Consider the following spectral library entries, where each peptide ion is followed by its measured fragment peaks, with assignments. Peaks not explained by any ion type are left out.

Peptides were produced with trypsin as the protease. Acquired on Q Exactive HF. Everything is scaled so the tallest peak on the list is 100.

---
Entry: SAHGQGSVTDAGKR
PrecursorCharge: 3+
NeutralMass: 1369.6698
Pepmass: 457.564
mz_values: [175.120, 296.135, 360.237, 431.272, 546.298, 607.253, 625.279, 647.343]
intensity_values: [86, 23, 18, 100, 47, 27, 22, 46]
label: ["y1", "b3", "y3", "y4", "y5", "b7-H2O", "b7", "y6"]
Confidence: 99%

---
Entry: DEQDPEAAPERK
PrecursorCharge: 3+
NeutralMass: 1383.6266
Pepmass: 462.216
mz_values: [129.103, 217.082, 227.064, 245.076, 265.158, 298.140, 303.215, 324.118, 342.128, 512.286, 529.310, 600.348, 671.381, 800.419, 897.467]
intensity_values: [17, 72, 9, 15, 13, 35, 20, 10, 11, 15, 100, 41, 55, 25, 23]
label: ["y1-H2O", "a2", "b2-H2O", "b2", "y4^2", "internal PEA", "y2", "internal DPE-H2O", "internal DPE", "y4-NH3", "y4", "y5", "y6", "y7", "y8"]
Confidence: 99%

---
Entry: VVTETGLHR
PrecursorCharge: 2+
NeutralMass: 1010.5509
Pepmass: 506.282
mz_values: [141.066, 158.092, 159.077, 171.149, 173.128, 175.119, 199.144, 201.123, 203.103, 213.086, 231.099, 295.150, 312.176, 425.263, 482.285, 565.319, 583.332, 695.349, 712.374, 795.409, 796.389, 813.421, 912.485]
intensity_values: [7, 12, 15, 95, 9, 62, 25, 9, 16, 7, 14, 11, 10, 7, 23, 5, 55, 6, 24, 9, 11, 100, 12]
label: ["internal TG-H2O", "y1-NH3", "internal TG", "a2", "internal VT-CO", "y1", "b2", "internal VT", "internal TE-CO", "internal TE-H2O", "internal TE", "y2-NH3", "y2", "y3", "y4", "y5-H2O", "y5", "y6-NH3", "y6", "y7-H2O", "y7-NH3", "y7", "y8"]
Confidence: 99%